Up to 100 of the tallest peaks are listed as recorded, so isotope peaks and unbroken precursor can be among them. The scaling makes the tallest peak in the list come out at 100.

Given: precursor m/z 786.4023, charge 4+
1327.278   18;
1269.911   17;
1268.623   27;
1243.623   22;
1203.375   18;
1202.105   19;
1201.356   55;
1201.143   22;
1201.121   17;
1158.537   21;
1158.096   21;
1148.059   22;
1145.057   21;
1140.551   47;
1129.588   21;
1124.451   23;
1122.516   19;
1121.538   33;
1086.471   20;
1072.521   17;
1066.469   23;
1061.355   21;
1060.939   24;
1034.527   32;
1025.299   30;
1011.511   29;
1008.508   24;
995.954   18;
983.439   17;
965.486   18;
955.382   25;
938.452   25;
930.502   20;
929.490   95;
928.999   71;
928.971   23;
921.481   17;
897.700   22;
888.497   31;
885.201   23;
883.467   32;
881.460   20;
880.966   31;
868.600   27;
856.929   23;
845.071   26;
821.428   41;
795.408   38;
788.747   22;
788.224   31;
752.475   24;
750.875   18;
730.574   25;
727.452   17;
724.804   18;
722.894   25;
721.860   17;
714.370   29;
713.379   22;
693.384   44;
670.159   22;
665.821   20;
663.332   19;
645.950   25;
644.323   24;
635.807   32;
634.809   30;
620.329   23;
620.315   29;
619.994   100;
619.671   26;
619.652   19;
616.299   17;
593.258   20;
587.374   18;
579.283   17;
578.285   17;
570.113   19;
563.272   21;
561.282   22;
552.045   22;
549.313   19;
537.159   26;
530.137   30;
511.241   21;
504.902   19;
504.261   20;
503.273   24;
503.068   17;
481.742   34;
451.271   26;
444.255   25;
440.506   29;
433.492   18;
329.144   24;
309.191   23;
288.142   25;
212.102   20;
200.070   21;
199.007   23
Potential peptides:
1. (cam)-EAALHIFWNFPGIFGNQQQHYLDVIK [unlikely, 35%]
Neutral mass: 3141.580 Da
Fragment ions: b3 at 329.144, y7 2+ at 444.255, b8-H2O 2+ at 504.261, b5-H2O at 561.282, b5 at 579.283, y5 at 587.374, y16 3+ at 619.652, b10-H2O 2+ at 634.809, y12 2+ at 721.860, y13 2+ at 795.408, b7-H2O at 821.428, y16 2+ at 928.999, b9-H2O at 1121.538, b9-NH3 at 1122.516, b10-H2O at 1268.623

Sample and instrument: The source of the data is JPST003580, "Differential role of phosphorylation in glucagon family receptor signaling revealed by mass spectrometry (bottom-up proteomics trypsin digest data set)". The sample is from Homo sapiens. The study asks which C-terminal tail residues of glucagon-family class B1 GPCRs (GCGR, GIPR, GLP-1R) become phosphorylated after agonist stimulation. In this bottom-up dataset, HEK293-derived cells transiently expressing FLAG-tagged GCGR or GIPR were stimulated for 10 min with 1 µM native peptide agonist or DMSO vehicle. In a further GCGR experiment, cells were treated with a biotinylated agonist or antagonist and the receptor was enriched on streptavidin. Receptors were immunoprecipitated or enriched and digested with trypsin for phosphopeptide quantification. Sample details: strain: FreeStyle 293-F; material: cells; treatment: vehicle (DMSO); time: 10 min. Proteins were subjected to digestion with trypsin.